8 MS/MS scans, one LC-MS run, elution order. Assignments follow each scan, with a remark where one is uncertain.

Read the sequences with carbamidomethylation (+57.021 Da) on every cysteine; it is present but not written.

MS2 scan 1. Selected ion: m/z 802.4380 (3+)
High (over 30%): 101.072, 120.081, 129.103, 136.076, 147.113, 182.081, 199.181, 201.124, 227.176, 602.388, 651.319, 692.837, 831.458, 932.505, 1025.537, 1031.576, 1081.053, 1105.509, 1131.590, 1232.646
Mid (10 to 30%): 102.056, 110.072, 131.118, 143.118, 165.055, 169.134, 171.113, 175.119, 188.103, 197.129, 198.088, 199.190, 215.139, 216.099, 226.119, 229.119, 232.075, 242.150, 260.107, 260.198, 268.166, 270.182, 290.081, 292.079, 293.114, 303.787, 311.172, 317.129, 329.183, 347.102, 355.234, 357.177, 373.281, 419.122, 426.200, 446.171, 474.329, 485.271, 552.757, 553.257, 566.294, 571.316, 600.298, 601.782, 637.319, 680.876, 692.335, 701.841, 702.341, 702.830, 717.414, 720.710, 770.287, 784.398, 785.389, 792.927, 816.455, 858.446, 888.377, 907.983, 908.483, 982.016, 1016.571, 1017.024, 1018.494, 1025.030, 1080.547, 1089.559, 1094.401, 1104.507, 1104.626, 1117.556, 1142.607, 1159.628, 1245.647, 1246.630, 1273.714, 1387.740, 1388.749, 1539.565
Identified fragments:
147.113 y(1) +K
260.198 y(2) +L
373.281 y(3) +I
474.329 y(4) +T
602.388 y(6) +GA
717.414 y(7) +D
831.458 y(8) +N
932.505 y(9) +T
1031.576 y(10) +V
1159.628 y(11) +Q
1387.740 y(13) +DI
907.983 y(17)^2
1025.030 y(19)^2 +SF
227.176 b(2) +IL
355.234 b(3) +Q
1131.590 b(10)
566.294 b(10)^2
129.103 y(1)-H2O
1142.607 y(11)-NH3
1080.547 y(20)-NH3^2
199.181 a(2)
311.172 internal LQS-H2O
329.183 internal LQS
357.177 internal DIQ
485.271 internal KDIQ
101.072 imm. Q
120.081 imm. F
908.483 y(17)^2 M+1
1025.537 y(19)^2 M+1
1081.053 y(20)-NH3^2 M+1
1388.749 y(13) M+1
Putative peptide: ILQSFGQNKDIQVTNDGATILK picked at isotope +2
Confidence in the match: 0.65
Alternative assignments: ILQSFGQN(+0.98)KDIQVTNDGATILK picked at isotope +1 - 0.25; ILQSFGQ(+0.98)NKDIQVTNDGATILK picked at isotope +1 - 0.05
The extra dalton could be deamidation or an isotope peak.

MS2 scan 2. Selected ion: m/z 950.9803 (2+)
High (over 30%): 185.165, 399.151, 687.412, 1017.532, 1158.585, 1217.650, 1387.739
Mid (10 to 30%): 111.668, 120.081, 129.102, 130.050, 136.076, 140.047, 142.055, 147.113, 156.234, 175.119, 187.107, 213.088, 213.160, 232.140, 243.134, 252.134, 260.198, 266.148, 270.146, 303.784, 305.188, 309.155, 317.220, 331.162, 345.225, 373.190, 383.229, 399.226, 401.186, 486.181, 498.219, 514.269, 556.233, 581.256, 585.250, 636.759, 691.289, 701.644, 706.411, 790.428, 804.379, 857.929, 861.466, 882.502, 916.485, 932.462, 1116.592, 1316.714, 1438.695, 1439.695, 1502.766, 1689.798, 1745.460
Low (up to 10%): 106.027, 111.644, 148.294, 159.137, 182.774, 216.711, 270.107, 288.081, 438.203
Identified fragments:
175.119 y(1) +R
232.140 y(2) +G
345.225 y(3) +L
687.412 y(7)
916.485 y(9) +ND
1017.532 y(10) +T
1116.592 y(11) +V
1217.650 y(12) +T
1316.714 y(13) +V
1502.766 y(15) +GE
857.929 y(17)^2 +PD
187.107 b(2) +VS
585.250 b(6)
266.148 b(3)-H2O
438.203 b(5)-H2O
270.107 internal PDG
399.151 internal PDGE
498.219 internal PDGEV
Putative peptide: VSPDGEVTVTNDGATILGR
Confidence in the match: 0.99
Alternative assignments: nothing close
Matched intensity: 38% | Stretches of unproven order: V1-S2, P3-D4, G5-E6, N11-D12, G13-I16

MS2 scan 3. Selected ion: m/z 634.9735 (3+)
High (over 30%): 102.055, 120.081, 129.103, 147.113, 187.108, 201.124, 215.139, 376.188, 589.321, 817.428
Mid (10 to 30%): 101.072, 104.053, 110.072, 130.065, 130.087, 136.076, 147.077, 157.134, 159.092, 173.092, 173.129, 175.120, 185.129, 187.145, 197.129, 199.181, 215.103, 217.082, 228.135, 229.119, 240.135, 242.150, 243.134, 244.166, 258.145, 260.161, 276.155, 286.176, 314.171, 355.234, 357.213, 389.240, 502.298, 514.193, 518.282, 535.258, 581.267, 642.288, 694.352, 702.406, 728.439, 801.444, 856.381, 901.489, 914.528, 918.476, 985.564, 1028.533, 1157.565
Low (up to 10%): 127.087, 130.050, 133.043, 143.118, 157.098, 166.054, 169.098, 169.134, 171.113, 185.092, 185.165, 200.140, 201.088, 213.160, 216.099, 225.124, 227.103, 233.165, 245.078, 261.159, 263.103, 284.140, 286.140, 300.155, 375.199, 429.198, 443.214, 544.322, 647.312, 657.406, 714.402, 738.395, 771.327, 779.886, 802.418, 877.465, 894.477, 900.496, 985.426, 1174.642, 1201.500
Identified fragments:
147.113 y(1) +K
276.155 y(2) +E
389.240 y(3) +I
518.282 y(4) +E
589.321 y(5) +A
702.406 y(6) +L
817.428 y(7) +D
918.476 y(8) +T
215.103 b(2) +DV
856.381 b(7)
985.426 b(8) +E
1201.500 b(10) +TD
129.103 y(1)-H2O
130.087 y(1)-NH3
258.145 y(2)-H2O
187.108 a(2)
300.155 internal DLA
314.171 internal LAE
429.198 internal DLAE
443.214 internal AEIE
514.193 internal PWDD
102.055 imm. E
159.092 imm. W
Putative peptide: DVKPWDDETDLAEIEK
Confidence in the match: 0.99
Alternative assignments: nothing close
Matched intensity: 36% | Stretches of unproven order: D1-V2, K3-D7

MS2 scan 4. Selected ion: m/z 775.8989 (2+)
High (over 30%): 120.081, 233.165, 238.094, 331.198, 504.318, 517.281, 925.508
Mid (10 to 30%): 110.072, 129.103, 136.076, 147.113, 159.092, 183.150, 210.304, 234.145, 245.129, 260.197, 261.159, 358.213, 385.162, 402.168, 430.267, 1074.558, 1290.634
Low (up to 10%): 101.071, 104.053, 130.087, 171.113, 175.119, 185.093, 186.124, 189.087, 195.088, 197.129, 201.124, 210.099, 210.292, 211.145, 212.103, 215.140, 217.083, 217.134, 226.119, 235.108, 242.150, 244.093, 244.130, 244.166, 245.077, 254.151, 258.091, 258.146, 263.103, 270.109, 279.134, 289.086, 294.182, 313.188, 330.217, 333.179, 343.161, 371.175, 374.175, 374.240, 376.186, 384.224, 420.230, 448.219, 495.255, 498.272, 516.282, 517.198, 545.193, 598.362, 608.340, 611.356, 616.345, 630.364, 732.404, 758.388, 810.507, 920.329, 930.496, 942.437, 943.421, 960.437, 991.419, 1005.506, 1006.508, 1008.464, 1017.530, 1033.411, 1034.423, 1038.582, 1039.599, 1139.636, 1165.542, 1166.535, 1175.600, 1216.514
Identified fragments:
147.113 y(1) +K
234.145 y(2) +S
331.198 y(3) +P
430.267 y(4) +V
616.345 y(5) +W
930.496 y(8) +SNL
1017.530 y(9) +S
1074.558 y(10) +G
1175.600 y(11) +T
1290.634 y(12) +D
261.159 b(2) +IF
376.186 b(3) +D
129.103 y(1)-H2O
130.087 y(1)-NH3
313.188 y(3)-H2O
233.165 a(2)
120.081 imm. F
159.092 imm. W
Putative peptide: IFDTGSSNLWVPSK
Confidence in the match: 0.99
Alternative assignments: nothing close
Matched intensity: 35% | Stretches of unproven order: I1-F2, S7-L9

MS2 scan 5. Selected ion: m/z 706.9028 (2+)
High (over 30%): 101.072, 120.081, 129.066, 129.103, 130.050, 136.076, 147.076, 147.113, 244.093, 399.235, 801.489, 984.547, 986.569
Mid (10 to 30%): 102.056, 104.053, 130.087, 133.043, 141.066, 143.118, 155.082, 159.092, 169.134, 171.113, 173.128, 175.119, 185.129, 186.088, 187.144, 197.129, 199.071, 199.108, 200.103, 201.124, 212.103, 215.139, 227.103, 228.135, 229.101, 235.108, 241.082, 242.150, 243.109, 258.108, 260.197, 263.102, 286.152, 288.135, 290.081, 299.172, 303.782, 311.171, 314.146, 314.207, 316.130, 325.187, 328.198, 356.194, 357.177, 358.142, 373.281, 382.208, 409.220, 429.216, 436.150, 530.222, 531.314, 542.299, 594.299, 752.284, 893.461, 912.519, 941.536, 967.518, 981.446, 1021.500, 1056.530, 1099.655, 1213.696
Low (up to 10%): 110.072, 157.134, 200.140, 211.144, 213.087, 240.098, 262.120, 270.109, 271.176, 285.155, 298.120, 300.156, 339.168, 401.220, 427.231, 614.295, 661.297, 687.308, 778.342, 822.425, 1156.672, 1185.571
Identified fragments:
147.113 y(1) +K
260.197 y(2) +L
373.281 y(3) +L
801.489 y(7)
986.569 y(9) +GQ
1099.655 y(10) +I
1156.672 y(11) +G
1213.696 y(12) +G
129.066 b(2) +GA
200.103 b(3) +A
314.146 b(5) +GG
427.231 b(6) +I
129.103 y(1)-H2O
130.087 y(1)-NH3
912.519 y(8)-NH3
409.220 b(6)-H2O
594.299 b(8)-H2O
101.072 a(2)
286.152 a(5)
399.235 a(6)
186.088 internal AGG
228.135 internal GGI
285.155 internal GGIG
298.120 internal PMS-H2O
299.172 internal IGQ
314.207 internal SLL
316.130 internal PMS
356.194 internal GIGQ
429.216 internal PMSL
542.299 internal PMSLL
104.053 imm. M
Putative peptide: GAAGGIGQPMSLLLK
Confidence in the match: 0.99
Alternative assignments: nothing close
Matched intensity: 40% | Stretches of unproven order: G1-A2, G7-Q8, P9-L12

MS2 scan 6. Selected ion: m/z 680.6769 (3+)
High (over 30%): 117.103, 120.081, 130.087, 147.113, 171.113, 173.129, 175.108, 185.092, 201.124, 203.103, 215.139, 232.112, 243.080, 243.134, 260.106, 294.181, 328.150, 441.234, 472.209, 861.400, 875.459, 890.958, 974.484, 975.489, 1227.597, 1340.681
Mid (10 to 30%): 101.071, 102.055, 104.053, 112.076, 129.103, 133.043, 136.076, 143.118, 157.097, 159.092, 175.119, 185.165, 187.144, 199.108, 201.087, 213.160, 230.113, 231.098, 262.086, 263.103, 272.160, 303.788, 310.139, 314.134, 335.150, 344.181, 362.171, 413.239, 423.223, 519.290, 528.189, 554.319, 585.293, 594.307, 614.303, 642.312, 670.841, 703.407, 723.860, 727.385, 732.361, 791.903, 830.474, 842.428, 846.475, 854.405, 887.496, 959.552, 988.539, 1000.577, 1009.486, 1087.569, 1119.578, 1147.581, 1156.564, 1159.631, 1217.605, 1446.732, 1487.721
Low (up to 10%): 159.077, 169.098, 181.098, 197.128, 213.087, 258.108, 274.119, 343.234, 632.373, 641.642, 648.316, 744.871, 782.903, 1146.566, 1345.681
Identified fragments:
147.113 y(1) +K
294.181 y(2) +F
423.223 y(3) +E
1009.486 y(8)
1156.564 y(9) +F
1227.597 y(10) +A
614.303 y(10)^2
1340.681 y(11) +I
670.841 y(11)^2
727.385 y(12)^2 +I
791.903 y(13)^2 +E
842.428 y(14)^2 +T
890.958 y(15)^2 +P
594.307 y(15)^3
260.106 b(2) +VC
744.871 b(13)^2
129.103 y(1)-H2O
130.087 y(1)-NH3
782.903 y(13)-H2O^2
232.112 a(2)
310.139 internal PTE-H2O
328.150 internal PTE
344.181 internal TEI
441.234 internal PTEI
554.319 internal PTEII
102.055 imm. E
120.081 imm. F
133.043 imm. C(cam)
Putative peptide: VCPTEIIAFSDRVEEFK
Confidence in the match: 0.99
Alternative assignments: nothing close
Matched intensity: 38% | Stretches of unproven order: V1-C2, S10-V13

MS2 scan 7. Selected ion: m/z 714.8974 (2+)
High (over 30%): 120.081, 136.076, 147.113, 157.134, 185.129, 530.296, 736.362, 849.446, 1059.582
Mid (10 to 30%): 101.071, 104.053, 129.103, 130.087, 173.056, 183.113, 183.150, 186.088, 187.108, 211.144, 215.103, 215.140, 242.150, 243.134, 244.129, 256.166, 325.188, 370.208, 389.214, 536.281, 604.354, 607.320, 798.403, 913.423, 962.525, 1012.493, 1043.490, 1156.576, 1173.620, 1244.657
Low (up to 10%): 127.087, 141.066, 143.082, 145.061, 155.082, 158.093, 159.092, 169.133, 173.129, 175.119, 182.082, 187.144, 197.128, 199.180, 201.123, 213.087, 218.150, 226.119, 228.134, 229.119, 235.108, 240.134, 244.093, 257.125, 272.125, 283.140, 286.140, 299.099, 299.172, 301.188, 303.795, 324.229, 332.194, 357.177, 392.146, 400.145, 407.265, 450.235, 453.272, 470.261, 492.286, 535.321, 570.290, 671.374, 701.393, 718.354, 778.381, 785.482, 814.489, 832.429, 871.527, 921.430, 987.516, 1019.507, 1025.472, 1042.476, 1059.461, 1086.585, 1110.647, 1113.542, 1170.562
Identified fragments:
147.113 y(1) +K
218.150 y(2) +A
332.194 y(3) +N
389.214 y(4) +G
536.281 y(5) +F
607.320 y(6) +A
736.362 y(7) +E
849.446 y(8) +L
962.525 y(9) +I
1059.582 y(10) +P
530.296 y(10)^2
1173.620 y(11) +N
1244.657 y(12) +A
185.129 b(2) +LA
256.166 b(3) +A
370.208 b(4) +N
129.103 y(1)-H2O
130.087 y(1)-NH3
201.123 y(2)-NH3
718.354 y(7)-H2O
450.235 b(5)-NH3
157.134 a(2)
143.082 internal AA
158.093 internal AN-CO
183.150 internal PI-CO
186.088 internal AN
211.144 internal PI
215.140 internal LE-CO
243.134 internal LE
257.125 internal AAN
283.140 internal ANP
324.229 internal PIL
325.188 internal NPI
453.272 internal PILE
671.374 internal PILEAF
120.081 imm. F
Putative peptide: LAANPILEAFGNAK
Confidence in the match: 0.99
Alternative assignments: nothing close
Matched intensity: 58% | Stretches of unproven order: L1-A2

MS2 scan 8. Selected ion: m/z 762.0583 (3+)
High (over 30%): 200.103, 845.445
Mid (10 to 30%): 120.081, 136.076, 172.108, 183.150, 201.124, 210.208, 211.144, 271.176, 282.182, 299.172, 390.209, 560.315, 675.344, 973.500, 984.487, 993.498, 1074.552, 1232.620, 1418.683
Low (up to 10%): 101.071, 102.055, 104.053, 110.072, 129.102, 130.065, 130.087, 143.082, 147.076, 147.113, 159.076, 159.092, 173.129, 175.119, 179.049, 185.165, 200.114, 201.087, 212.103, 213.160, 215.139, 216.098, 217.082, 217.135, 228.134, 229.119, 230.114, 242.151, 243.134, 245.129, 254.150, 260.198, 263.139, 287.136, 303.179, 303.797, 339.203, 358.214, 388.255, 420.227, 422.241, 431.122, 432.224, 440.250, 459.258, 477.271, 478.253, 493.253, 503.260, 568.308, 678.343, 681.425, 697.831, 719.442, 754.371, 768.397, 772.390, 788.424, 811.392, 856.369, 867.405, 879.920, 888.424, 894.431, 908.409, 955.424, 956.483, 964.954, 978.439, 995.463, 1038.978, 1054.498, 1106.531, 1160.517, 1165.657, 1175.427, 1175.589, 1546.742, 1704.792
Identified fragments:
175.119 y(1) +R
303.179 y(2) +Q
390.209 y(3) +S
560.315 y(5) +GL
675.344 y(6) +D
788.424 y(7) +L
845.445 y(8) +G
973.500 y(9) +Q
1074.552 y(10) +T
1175.589 y(11) +T
1232.620 y(12) +G
1418.683 y(14) +GE
1546.742 y(15) +Q
1704.792 y(17) +GT
888.424 y(18)^2 +A
993.498 y(20)^2 +PL
200.103 b(2) +(+43.01)-GV
299.172 b(3) +V
956.483 y(9)-NH3
478.253 y(9)-H2O^2
879.920 y(18)-NH3^2
984.487 y(20)-H2O^2
172.108 a(2)
271.176 a(3)
159.076 internal GT
173.129 internal LS-CO
183.150 internal PL-CO
201.124 internal LS
211.144 internal PL
212.103 internal TQ-H2O
216.098 internal SQ
229.119 internal LD
230.114 internal TQ
242.151 internal LAG
282.182 internal PLA
287.136 internal GTQ
339.203 internal PLAG
440.250 internal PLAGT
568.308 internal PLAGTQ
101.071 imm. Q
102.055 imm. E
Putative peptide: (+43.01)-GVVPLAGTQGEGTTQGLDGLSQR
Confidence in the match: 0.85
Alternative assignments: anything else - 0.15
Matched intensity: 64% | Stretches of unproven order: G1-V2, P4-L5, G7-T8, G10-E11, G19-L20

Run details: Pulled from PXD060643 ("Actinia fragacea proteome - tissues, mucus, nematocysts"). The sample comes from Actinia fragacea. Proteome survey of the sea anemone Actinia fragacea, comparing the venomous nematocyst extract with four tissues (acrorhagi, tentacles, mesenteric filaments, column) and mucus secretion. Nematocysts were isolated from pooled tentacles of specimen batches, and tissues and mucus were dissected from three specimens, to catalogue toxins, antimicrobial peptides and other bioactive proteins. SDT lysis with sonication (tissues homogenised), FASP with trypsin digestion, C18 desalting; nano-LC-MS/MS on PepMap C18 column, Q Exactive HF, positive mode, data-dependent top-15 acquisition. Experimental condition: extract: SDT buffer protein extract, trypsin digest. The digestion used trypsin. Instrument = Q Exactive HF; fragmentation = HCD.